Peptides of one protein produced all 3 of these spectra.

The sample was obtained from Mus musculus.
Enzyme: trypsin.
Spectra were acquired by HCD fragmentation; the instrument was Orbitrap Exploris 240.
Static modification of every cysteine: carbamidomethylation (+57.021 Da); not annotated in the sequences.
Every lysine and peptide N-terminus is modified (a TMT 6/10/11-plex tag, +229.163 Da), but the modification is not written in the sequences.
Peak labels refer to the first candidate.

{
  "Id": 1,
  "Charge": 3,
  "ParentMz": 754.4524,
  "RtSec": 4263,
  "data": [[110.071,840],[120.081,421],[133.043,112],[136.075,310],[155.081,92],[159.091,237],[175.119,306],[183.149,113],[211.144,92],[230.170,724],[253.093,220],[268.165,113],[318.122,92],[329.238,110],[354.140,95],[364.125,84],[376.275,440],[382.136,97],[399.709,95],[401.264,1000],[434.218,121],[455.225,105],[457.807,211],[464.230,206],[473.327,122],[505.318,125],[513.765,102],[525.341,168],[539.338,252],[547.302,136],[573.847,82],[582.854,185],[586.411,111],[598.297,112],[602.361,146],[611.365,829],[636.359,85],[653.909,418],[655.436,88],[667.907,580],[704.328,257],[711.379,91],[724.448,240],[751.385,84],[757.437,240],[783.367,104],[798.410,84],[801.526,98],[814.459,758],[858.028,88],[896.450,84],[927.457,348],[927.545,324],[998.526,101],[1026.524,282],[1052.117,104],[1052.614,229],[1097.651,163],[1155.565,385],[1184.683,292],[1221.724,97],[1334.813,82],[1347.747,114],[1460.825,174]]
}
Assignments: 175.119 y1 +R, 434.218 y3 +VC, 547.302 y4 +I, 757.437 y6 +PL, 814.459 y7 +G, 927.545 y8 +I, 1097.651 y10 +GL, 1184.683 y11 +S, 1347.747 y12 +Y, 1460.825 y13 +L, 329.238 b1 +V, 801.526 b3 +KD, 401.264 b3(2+), 457.807 b4(2+) +L, 539.338 b5(2+) +Y, 582.854 b6(2+) +S, 1221.724 b7 +G, 611.365 b7(2+), 1334.813 b8 +L, 667.907 b8(2+), 724.448 b9(2+) +I, 858.028 b12(2+) +GPL, 318.122 y2-NH3, 573.847 b6-H2O(2+), 602.361 b7-H2O(2+), 155.081 internal-GP, 183.149 internal-PL-CO, 211.144 internal-PL, 268.165 internal-IGP, 133.043 immonium C(cam), 136.075 immonium Y, 230.170 whole tag
Best candidate: VKDLYSGLIGPLIVCR
Certainty: 99%
Alternatives: -

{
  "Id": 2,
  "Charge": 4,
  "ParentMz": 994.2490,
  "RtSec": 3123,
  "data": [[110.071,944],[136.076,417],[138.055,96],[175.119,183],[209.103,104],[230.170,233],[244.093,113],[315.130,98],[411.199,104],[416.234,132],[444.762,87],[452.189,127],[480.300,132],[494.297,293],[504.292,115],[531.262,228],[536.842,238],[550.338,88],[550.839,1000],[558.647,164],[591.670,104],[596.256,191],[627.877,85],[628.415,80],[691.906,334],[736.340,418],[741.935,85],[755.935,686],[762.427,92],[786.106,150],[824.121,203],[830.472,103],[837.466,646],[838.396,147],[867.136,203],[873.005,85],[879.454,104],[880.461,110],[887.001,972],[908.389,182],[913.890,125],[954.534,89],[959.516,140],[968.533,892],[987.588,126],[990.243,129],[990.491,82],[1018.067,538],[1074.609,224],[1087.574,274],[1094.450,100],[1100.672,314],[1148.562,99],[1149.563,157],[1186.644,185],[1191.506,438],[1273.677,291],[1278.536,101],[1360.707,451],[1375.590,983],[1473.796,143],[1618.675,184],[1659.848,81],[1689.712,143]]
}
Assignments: 175.119 y1 +R, 736.340 y6, 908.389 y8 +GD, 1094.450 y10 +GE, 1191.506 y11 +P, 596.256 y11(2+), 1278.536 y12 +S, 1375.590 y13 +P, 1618.675 y15 +NE, 1689.712 y16 +A, 913.890 y17(2+) +H, 416.234 b2 +AD, 531.262 b3 +D, 444.762 b4(2+) +K, 987.588 b5 +V, 494.297 b5(2+), 1100.672 b6 +L, 550.839 b6(2+), 627.877 b8(2+) +PG, 691.906 b9(2+) +Q, 755.935 b10(2+) +Q, 837.466 b11(2+) +Y, 887.001 b12(2+) +V, 968.533 b13(2+) +Y, 1018.067 b14(2+) +V, 1074.609 b15(2+) +L, 762.427 b16(3+) +H, 786.106 b17(3+) +A, 824.121 b18(3+) +N, 867.136 b19(3+) +E, 209.103 internal-HA, 244.093 internal-NE, 315.130 internal-ANE, 411.199 internal-PGQQ, 452.189 internal-HANE, 110.071 immonium H, 136.076 immonium Y, 230.170 whole tag
Best candidate: ADDKVLPGQQYVYVLHANEPSPGEGDSNCVTR
Certainty: 99%
Alternatives: -

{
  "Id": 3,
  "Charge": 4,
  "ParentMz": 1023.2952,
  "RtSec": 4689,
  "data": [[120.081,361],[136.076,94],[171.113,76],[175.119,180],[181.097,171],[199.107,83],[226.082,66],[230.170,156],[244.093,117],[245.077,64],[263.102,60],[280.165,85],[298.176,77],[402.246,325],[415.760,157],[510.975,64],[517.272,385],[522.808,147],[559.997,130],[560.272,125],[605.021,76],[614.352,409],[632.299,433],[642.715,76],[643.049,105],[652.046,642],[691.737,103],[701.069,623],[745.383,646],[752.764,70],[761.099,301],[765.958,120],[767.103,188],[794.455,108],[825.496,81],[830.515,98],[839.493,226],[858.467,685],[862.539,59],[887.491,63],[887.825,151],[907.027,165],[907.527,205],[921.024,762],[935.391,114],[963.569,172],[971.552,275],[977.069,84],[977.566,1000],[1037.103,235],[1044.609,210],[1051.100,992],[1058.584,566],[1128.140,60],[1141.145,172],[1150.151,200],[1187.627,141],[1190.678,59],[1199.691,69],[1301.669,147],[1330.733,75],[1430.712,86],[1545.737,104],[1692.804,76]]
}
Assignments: 175.119 y1 +R, 402.246 y3 +NI, 517.272 y4 +D, 632.299 y5 +D, 745.383 y6 +L, 858.467 y7 +L, 971.552 y8 +L, 1058.584 y9 +S, 1187.627 y10 +E, 1301.669 y11 +N, 1430.712 y12 +E, 1545.737 y13 +D, 1692.804 y14 +F, 830.515 b3 +QKD, 415.760 b3(2+), 1044.609 b5 +VD, 522.808 b5(2+), 765.958 b7(2+) +KE, 510.975 b7(3+), 839.493 b8(2+) +F, 559.997 b8(3+), 921.024 b9(2+) +Y, 614.352 b9(3+), 977.566 b10(2+) +L, 652.046 b10(3+), 1051.100 b11(2+) +F, 701.069 b11(3+), 1150.151 b13(2+) +PT, 767.103 b13(3+), 1199.691 b14(2+) +V, 1330.733 b16(2+) +FD, 887.491 b16(3+), 1141.145 b13-H2O(2+), 1190.678 b14-H2O(2+), 171.113 internal-PT-CO, 181.097 internal-PT-H2O, 199.107 internal-PT, 226.082 internal-EN-H2O, 244.093 internal-EN, 245.077 internal-DE, 263.102 internal-FD, 280.165 internal-PTV-H2O, 298.176 internal-PTV, 560.272 internal-PTVFD, 120.081 immonium F, 136.076 immonium Y, 230.170 whole tag, 887.825 b16(3+) 13C
Best candidate: QKDVDKEFYLFPTVFDENESLLLDDNIR
Certainty: 99%
Alternatives: -

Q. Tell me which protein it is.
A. Ceruloplasmin (Cp, Q61147).

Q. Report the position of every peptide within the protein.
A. ADDKVLPGQQYVYVLHANEPSPGEGDSNCVTR (145-176), QKDVDKEFYLFPTVFDENESLLLDDNIR (566-593), VKDLYSGLIGPLIVCR (881-896).

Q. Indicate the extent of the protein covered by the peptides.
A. The peptides cover 76 of the 1061 residues, i.e. 7%.